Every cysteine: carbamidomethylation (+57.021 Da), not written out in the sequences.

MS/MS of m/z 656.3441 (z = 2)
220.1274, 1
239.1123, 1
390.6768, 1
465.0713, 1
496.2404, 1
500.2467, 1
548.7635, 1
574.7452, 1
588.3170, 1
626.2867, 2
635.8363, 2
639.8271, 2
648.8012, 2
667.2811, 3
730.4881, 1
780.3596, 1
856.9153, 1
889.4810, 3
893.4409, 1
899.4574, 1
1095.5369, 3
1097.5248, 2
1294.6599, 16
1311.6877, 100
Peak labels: a2 (239.1123), b5 (667.2811), b6 (780.3596), y7 (889.4810), b7 (893.4409), parent (1311.6877)
Sequences that fit:
1) HEREDLLLMR (90%)
Chemical formula: C55H94N18O17S | Theoretical neutral mass: 1310.6765 Da | Precursor mass error: -2.2 ppm | Share of listed intensity explained: 73% | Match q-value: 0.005 | Protein: Arginine biosynthesis bifunctional protein ArgJ (argJ, Q9A3Y4) | Taxon: Caulobacter vibrioides

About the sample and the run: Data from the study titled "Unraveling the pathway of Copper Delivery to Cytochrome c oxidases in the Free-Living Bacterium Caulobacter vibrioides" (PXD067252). The sample analysed here came from Caulobacter vibrioides NA1000. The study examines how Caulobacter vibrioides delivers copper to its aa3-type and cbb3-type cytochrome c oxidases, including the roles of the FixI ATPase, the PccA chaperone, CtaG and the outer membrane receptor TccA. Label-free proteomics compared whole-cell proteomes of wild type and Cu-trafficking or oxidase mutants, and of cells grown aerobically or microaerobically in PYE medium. Recorded for this sample: strain: NA1000; material: whole cells. Cleaved with trypsin. The measurements were made on timsTOF Pro.